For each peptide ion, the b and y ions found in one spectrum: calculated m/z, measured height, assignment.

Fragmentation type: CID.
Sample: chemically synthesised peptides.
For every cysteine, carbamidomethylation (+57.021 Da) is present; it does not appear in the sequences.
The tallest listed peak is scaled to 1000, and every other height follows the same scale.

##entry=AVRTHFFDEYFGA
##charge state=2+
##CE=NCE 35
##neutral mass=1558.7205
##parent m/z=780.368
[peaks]
294.145 | 50 [y3]
327.214 | 20 [b3]
356.698 | 10 [b6 2+]
428.262 | 20 [b4]
430.232 | 20 [b7 2+]
457.208 | 40 [y4]
487.746 | 170 [b8 2+]
552.267 | 200 [b9 2+]
565.320 | 110 [b5]
566.740 | 60 [y9 2+]
586.251 | 30 [y5]
617.264 | 40 [y10 2+]
633.799 | 810 [b10 2+]
695.315 | 40 [y11 2+]
701.278 | 40 [y6]
707.333 | 1000 [b11 2+]
712.389 | 200 [b6]
735.844 | 670 [b12 2+]
744.849 | 50 [y12 2+]
848.346 | 30 [y7]
859.457 | 150 [b7]
974.484 | 120 [b8]
995.415 | 50 [y8]
1103.527 | 150 [b9]
1132.473 | 30 [y9]
1233.521 | 20 [y10]
1266.590 | 170 [b10]
$$$$

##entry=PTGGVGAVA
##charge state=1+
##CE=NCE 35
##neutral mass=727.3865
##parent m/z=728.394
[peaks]
313.151 | 30 [b4]
412.219 | 170 [b5]
469.241 | 60 [b6]
473.272 | 20 [y6]
530.293 | 70 [y7]
540.278 | 450 [b7]
639.346 | 1000 [b8]
$$$$

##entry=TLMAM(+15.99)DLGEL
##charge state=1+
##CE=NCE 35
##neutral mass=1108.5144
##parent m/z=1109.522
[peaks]
417.217 | 41 [b4]
546.277 | 61 [y5]
564.252 | 51 [b5]
679.279 | 122 [b6]
693.312 | 194 [y6]
764.349 | 337 [y7]
792.363 | 214 [b7]
849.384 | 214 [b8]
895.390 | 92 [y8]
978.427 | 1000 [b9]
$$$$

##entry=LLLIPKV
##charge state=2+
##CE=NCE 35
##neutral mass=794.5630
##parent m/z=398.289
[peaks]
227.175 | 430 [b2]
285.205 | 20 [y5 2+]
340.259 | 120 [b3]
341.747 | 30 [y6 2+]
343.234 | 140 [y3]
453.344 | 50 [b4]
456.318 | 140 [y4]
569.402 | 1000 [y5]
678.491 | 10 [b6]
682.486 | 30 [y6]
$$$$

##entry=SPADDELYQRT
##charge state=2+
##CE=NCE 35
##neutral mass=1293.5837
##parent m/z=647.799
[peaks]
185.092 | 20 [b2]
256.129 | 90 [b3]
276.167 | 170 [y2]
371.156 | 150 [b4]
404.225 | 350 [y3]
405.211 | 10 [y6 2+]
486.183 | 180 [b5]
555.757 | 20 [y9 2+]
567.289 | 830 [y4]
588.270 | 1000 [b10 2+]
604.283 | 340 [y10 2+]
615.226 | 120 [b6]
680.373 | 350 [y5]
728.310 | 230 [b7]
809.415 | 260 [y6]
891.373 | 130 [b8]
924.442 | 310 [y7]
1019.432 | 110 [b9]
1039.469 | 300 [y8]
1110.506 | 240 [y9]
$$$$

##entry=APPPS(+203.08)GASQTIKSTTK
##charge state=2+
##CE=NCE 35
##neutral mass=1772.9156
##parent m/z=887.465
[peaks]
436.240 | 40 [y4]
564.335 | 20 [y5]
653.314 | 20 [b5]
778.467 | 10 [y7]
803.420 | 1000 [y14 2+]
851.947 | 120 [y15 2+]
993.557 | 20 [y9]
1064.595 | 10 [y10]
1508.780 | 40 [y13]
1605.833 | 150 [y14]
$$$$